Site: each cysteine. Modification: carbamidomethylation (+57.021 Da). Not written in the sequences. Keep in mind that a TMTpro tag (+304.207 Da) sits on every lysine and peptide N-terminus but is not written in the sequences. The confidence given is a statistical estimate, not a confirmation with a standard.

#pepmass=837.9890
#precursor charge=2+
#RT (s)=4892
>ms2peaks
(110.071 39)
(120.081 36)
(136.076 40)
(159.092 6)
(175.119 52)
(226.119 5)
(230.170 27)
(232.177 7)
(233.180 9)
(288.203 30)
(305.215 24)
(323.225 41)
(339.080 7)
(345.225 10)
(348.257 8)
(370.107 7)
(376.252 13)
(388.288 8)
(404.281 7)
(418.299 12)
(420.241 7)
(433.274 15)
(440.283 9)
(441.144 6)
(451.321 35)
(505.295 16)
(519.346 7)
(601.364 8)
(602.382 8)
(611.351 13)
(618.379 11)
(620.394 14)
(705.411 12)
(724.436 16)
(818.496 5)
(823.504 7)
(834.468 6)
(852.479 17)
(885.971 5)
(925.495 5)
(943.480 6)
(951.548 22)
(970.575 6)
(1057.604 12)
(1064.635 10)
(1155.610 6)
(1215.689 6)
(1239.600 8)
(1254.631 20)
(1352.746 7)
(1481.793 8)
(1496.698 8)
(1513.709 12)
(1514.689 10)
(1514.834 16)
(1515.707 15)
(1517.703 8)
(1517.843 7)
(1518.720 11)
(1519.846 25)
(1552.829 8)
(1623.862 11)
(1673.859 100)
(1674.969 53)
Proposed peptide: AEISFVLCK - confident, 99%
Mods: only the fixed ones; Bonds covered: 8 of 8; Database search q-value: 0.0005; Neutral mass: 1673.963 Da; Order not fixed by the main ion series: none
Annotated peaks:
mz,ion
120.081,Imm-F
305.215,whole tag
348.257,a1
376.252,b1
451.321,y1
505.295,b2
611.351,y2
618.379,b3
705.411,b4
724.436,y3
823.504,y4
834.468,b5-H2O
852.479,b5
951.548,b6
970.575,y5
1057.604,y6
1064.635,b7
1674.969,precursor

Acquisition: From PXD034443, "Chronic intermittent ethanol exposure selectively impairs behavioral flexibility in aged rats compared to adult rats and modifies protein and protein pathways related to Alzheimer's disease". The sample material stems from Rattus norvegicus. Sample details: material: hippocampus; time: young adult (8 weeks old at start); tmt mix: ethanol gavage and water gavage rats; fraction: 13. Digestion enzyme: trypsin. Instrument = Q Exactive HF.